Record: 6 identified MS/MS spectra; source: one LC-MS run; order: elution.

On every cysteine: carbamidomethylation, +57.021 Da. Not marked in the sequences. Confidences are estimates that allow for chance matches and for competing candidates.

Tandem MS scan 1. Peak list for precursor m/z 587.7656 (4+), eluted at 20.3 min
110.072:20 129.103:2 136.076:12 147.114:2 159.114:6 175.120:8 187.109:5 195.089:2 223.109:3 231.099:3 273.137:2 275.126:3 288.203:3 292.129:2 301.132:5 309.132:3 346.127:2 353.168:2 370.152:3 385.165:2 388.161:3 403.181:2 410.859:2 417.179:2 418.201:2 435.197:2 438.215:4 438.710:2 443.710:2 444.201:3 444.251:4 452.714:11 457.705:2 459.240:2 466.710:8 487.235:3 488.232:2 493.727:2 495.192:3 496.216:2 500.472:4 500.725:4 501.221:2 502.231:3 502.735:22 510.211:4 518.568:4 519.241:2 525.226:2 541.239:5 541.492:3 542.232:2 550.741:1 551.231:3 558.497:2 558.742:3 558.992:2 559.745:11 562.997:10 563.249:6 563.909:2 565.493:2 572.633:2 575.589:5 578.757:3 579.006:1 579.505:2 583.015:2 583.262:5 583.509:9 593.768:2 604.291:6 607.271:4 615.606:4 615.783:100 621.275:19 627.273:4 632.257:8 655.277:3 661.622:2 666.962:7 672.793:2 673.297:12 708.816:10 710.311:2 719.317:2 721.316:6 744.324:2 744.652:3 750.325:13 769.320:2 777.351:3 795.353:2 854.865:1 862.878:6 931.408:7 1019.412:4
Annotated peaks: 110.072 is imm(H) | 136.076 is imm(Y) | 159.114 is a(2) | 175.120 is y(1) | 187.109 is b(2) | 195.089 is internal HG | 273.137 is internal YH-CO | 275.126 is internal HH | 301.132 is internal YH | 309.132 is internal HGN | 370.152 is internal SYH-H2O | 388.161 is internal SYH | 410.859 is y(10)(3+) | 438.215 is y(7)(2+) | 457.705 is b(8)-H2O(2+) | 459.240 is a(4) | 466.710 is b(8)(2+) | 487.235 is b(4) | 493.727 is y(8)-H2O(2+) | 500.472 is y(17)(4+) | 500.725 is y(17)(4+) isotope | 502.231 is b(9)(2+) | 502.735 is y(8)(2+) | 518.568 is y(13)(3+) | 525.226 is internal SYHH | 541.239 is y(18)(4+) | 541.492 is y(18)(4+) isotope | 550.741 is b(10)-H2O(2+) | 551.231 is b(10)-NH3(2+) | 558.742 is y(9)-NH3(2+) | 559.745 is b(10)(2+) | 562.997 is y(19)(4+) | 563.249 is y(19)(4+) isotope | 575.589 is y(15)(3+) | 583.262 is parent-H2O(4+) | 583.509 is parent-NH3(4+) | 604.291 is y(5) | 607.271 is y(10)-NH3(2+) | 615.783 is y(10)(2+) | 621.275 is y(16)(3+) | 627.273 is internal PEERD | 666.962 is y(17)(3+) | 672.793 is b(12)(2+) | 673.297 is y(11)(2+) | 708.816 is y(12)(2+) | 719.317 is y(6) | 721.316 is y(18)(3+) | 750.325 is y(19)(3+) | 777.351 is y(13)(2+) | 795.353 is b(7) | 862.878 is y(15)(2+) | 931.408 is y(16)(2+)
Proposed peptide: VSYHHGNHADPEERDCPTAR (near certain, 99%)
PTMs: only the fixed ones
Monoisotopic mass: 2347.0148 Da
Share of listed intensity explained: 77%
Protein's organism: Homo sapiens

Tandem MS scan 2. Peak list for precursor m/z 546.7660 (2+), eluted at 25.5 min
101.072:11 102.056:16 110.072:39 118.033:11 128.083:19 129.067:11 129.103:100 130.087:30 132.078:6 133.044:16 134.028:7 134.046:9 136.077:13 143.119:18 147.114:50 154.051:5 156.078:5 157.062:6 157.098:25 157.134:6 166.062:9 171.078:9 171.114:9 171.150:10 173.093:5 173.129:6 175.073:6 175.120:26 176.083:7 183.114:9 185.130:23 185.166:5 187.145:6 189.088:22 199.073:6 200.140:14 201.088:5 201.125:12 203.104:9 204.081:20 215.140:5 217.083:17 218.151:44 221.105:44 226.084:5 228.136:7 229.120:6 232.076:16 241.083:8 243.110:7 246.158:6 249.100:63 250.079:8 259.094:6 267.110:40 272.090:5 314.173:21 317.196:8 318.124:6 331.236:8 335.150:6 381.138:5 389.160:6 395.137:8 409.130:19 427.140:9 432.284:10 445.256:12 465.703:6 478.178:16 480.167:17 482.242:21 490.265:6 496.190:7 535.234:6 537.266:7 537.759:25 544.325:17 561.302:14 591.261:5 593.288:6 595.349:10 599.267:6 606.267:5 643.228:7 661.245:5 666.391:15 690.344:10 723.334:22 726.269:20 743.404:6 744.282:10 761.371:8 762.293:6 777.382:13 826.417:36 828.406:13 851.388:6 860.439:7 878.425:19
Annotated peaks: 102.056 is a(1) | 110.072 is imm(H) | 129.103 is y(1)-H2O | 130.087 is y(1)-NH3 | 133.044 is imm(C(cam)) | 136.077 is imm(Y) | 147.114 is y(1) | 200.140 is y(2)-H2O | 201.125 is y(2)-NH3 | 218.151 is y(2) | 241.083 is b(4)-NH3(2+) | 249.100 is b(2)-H2O | 267.110 is b(2) | 331.236 is y(3) | 409.130 is b(3)-H2O | 427.140 is b(3) | 432.284 is y(4) | 480.167 is b(4)-H2O | 482.242 is y(8)(2+) | 496.190 is internal CAYT | 537.759 is parent-H2O(2+) | 595.349 is y(5) | 643.228 is b(5)-H2O | 661.245 is b(5) | 666.391 is y(6) | 744.282 is b(6)-H2O | 762.293 is b(6) | 826.417 is y(7)
Proposed peptide: Q(+0.98)HCAYTIAK (near certain, 99%)
PTMs: deamidation on Q1
Monoisotopic mass: 1091.5070 Da
Share of listed intensity explained: 46%
Protein's organism: Homo sapiens

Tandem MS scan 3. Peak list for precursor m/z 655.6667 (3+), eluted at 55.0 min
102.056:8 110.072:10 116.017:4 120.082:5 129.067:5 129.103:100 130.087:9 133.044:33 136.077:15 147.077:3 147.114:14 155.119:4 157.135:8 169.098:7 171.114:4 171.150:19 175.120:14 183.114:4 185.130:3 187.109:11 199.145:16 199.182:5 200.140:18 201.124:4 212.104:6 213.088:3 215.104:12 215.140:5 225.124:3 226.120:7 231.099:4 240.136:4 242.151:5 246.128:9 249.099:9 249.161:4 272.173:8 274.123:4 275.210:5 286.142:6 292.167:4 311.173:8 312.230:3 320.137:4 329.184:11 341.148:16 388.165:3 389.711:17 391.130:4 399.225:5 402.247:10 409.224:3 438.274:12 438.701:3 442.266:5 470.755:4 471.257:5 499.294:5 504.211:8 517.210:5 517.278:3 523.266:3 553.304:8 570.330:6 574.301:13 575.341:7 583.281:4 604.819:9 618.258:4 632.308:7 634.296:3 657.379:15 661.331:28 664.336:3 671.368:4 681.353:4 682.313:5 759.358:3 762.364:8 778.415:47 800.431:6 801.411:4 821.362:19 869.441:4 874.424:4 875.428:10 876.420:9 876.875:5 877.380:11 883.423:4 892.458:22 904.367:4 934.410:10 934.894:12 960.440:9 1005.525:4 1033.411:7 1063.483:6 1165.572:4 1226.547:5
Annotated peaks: 102.056 is imm(E) | 129.103 is y(1)-H2O | 130.087 is y(1)-NH3 | 133.044 is imm(C(cam)) | 136.077 is imm(Y) | 147.114 is y(1) | 183.114 is b(2)-NH3 | 200.140 is b(2) | 242.151 is internal LGA | 275.210 is y(2) | 311.173 is b(3)-H2O | 329.184 is b(3) | 341.148 is internal PQD | 388.165 is internal CIN | 389.711 is y(6)(2+) | 391.130 is internal TEC | 438.274 is y(3) | 442.266 is b(4) | 499.294 is b(5) | 504.211 is internal PQDY | 517.210 is internal ECIN | 553.304 is y(4) | 570.330 is b(6) | 583.281 is y(9)(2+) | 632.308 is internal PQDYK | 634.296 is b(12)-NH3(2+) | 664.336 is y(5)-NH3 | 671.368 is b(7) | 681.353 is y(5) | 762.364 is y(13)(2+) | 778.415 is y(6) | 800.431 is b(8) | 874.424 is y(15)-H2O(2+) | 875.428 is y(7)-NH3 | 883.423 is y(15)(2+) | 892.458 is y(7) | 960.440 is b(9) | 1005.525 is y(8) | 1165.572 is y(9)
Proposed peptide: AKELGATECINPQDYKK (near certain, 99%)
PTMs: only the fixed ones
Monoisotopic mass: 1963.9673 Da
Share of listed intensity explained: 52%

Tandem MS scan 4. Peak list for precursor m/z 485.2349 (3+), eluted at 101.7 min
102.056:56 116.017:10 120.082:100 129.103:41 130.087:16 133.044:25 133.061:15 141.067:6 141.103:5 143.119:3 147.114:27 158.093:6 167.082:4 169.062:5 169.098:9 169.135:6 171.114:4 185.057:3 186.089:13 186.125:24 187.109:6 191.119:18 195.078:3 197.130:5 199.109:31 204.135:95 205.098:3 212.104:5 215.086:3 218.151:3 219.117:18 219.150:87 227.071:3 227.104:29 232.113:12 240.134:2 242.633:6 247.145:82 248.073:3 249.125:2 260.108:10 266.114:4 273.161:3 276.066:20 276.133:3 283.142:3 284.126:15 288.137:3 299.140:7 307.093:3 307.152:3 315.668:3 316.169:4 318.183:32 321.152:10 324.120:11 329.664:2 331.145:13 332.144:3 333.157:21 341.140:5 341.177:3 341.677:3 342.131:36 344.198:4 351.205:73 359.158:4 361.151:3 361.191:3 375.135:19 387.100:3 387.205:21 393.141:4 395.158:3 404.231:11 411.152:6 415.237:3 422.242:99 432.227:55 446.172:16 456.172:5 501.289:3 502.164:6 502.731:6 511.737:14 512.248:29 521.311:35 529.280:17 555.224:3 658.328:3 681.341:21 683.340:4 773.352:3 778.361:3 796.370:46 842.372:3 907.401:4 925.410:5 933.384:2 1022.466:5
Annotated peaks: 102.056 is imm(E) | 120.082 is imm(F) | 129.103 is y(1)-H2O | 130.087 is y(1)-NH3 | 133.044 is imm(C(cam)) | 143.119 is internal VA-CO | 147.114 is y(1) | 158.093 is internal AN-CO | 171.114 is internal VA | 186.089 is internal AN | 186.125 is y(2)-H2O | 187.109 is y(2)-NH3 | 199.109 is internal PE-CO | 204.135 is y(2) | 205.098 is internal FG | 212.104 is internal NP | 219.150 is a(2) | 227.104 is internal PE | 232.113 is internal CV-CO | 247.145 is b(2) | 248.073 is internal DC-CO | 260.108 is internal CV | 276.066 is internal DC | 283.142 is internal ANP | 318.183 is b(3) | 324.120 is internal PED-H2O | 331.145 is internal CVA | 333.157 is internal FAN | 341.177 is y(6)(2+) | 342.131 is internal PED | 351.205 is y(3) | 375.135 is internal DCV | 404.231 is y(4)-H2O | 422.242 is y(4) | 432.227 is b(4) | 446.172 is internal DCVA | 456.172 is internal NPED | 502.164 is internal PEDC | 502.731 is y(9)-H2O(2+) | 511.737 is y(9)(2+) | 512.248 is b(5)-NH3 | 521.311 is y(5) | 529.280 is b(5) | 658.328 is b(6) | 681.341 is y(6) | 773.352 is b(7) | 778.361 is y(7)-H2O | 796.370 is y(7) | 907.401 is y(8)-H2O | 925.410 is y(8) | 933.384 is b(8) | 1022.466 is y(9)
Proposed peptide: VFANPEDCVAFGK (near certain, 99%)
PTMs: only the fixed ones
Monoisotopic mass: 1452.6708 Da
Share of listed intensity explained: 83%
Protein's organism: Homo sapiens

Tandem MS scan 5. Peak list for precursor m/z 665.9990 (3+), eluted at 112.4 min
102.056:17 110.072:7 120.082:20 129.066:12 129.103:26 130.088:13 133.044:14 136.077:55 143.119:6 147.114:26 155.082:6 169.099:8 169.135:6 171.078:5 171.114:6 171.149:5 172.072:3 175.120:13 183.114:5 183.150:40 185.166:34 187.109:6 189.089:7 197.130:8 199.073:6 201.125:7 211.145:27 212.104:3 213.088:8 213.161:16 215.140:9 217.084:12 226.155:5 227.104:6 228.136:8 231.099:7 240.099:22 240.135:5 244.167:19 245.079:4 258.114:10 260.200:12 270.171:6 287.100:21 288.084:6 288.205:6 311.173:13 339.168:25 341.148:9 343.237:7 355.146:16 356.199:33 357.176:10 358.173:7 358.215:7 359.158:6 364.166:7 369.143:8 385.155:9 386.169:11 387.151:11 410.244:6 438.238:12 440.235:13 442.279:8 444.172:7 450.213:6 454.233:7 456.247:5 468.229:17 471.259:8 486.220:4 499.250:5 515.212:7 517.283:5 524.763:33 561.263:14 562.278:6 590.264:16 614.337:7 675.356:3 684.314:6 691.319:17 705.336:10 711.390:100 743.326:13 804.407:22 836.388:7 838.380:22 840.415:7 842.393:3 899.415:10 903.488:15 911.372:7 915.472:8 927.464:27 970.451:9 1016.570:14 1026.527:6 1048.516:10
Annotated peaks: 102.056 is a(1) | 129.103 is y(1)-H2O | 130.088 is y(1)-NH3 | 133.044 is imm(C(cam)) | 147.114 is y(1) | 226.155 is y(2)-H2O | 228.136 is internal VGA | 240.099 is b(2)-H2O | 244.167 is y(2) | 288.084 is internal N(+0.98)GD | 339.168 is b(3)-H2O | 355.146 is internal PPC | 356.199 is y(6)(2+) | 357.176 is b(3) | 387.151 is internal VN(+0.98)GD | 438.238 is b(4)-H2O | 456.247 is b(4) | 468.229 is internal PPCL | 517.283 is y(4) | 614.337 is y(5) | 711.390 is y(6) | 743.326 is b(7) | 842.393 is b(8) | 899.415 is b(9) | 927.464 is y(8) | 970.451 is b(10) | 1026.527 is y(9)
Proposed peptide: EQVVN(+0.98)GDVGAVSEPPCLPK (near certain, 99%)
PTMs: deamidation on N5
Monoisotopic mass: 1994.9619 Da
Share of listed intensity explained: 37%
Protein's organism: Homo sapiens

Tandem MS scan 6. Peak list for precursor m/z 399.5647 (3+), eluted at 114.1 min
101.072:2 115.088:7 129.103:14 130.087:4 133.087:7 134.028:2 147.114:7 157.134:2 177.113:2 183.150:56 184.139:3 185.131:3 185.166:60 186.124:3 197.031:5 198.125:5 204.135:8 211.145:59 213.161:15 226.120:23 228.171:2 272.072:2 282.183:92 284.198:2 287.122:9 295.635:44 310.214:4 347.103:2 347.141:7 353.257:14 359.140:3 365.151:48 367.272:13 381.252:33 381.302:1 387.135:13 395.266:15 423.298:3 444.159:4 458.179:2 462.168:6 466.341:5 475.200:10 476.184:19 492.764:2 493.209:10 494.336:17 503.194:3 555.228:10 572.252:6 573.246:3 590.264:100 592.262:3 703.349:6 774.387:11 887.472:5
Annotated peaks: 129.103 is y(1)-H2O | 130.087 is y(1)-NH3 | 147.114 is y(1) | 157.134 is internal LA-CO | 183.150 is internal IP-CO | 185.131 is internal LA | 185.166 is a(2) | 186.124 is y(2)-H2O | 204.135 is y(2) | 211.145 is internal IP | 213.161 is b(2) | 282.183 is internal PLA | 287.122 is y(5)-NH3(2+) | 295.635 is y(5)(2+) | 310.214 is b(3) | 347.103 is internal Q(+0.98)CG | 347.141 is y(3)-NH3 | 387.135 is internal PQ(+0.98)C | 395.266 is internal IPLA | 423.298 is b(4) | 444.159 is internal PQ(+0.98)CG | 466.341 is a(5) | 475.200 is y(4)-H2O | 476.184 is y(4)-NH3 | 492.764 is y(9)(2+) | 493.209 is y(4) | 494.336 is b(5) | 590.264 is y(5) | 703.349 is y(6) | 774.387 is y(7) | 887.472 is y(8)
Proposed peptide: VIPLAIPQ(+0.98)CGK (near certain, 99%)
PTMs: deamidation on Q8
Monoisotopic mass: 1195.6635 Da
Share of listed intensity explained: 75%
Protein's organism: Homo sapiens

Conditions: The sample is from Homo sapiens. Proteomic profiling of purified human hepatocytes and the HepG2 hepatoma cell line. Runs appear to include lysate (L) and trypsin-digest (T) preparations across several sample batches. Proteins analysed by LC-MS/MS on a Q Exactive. Sample details: method: Q Exactive, LC-MS/MS. The protease here was trypsin. The spectra were recorded with HCD fragmentation.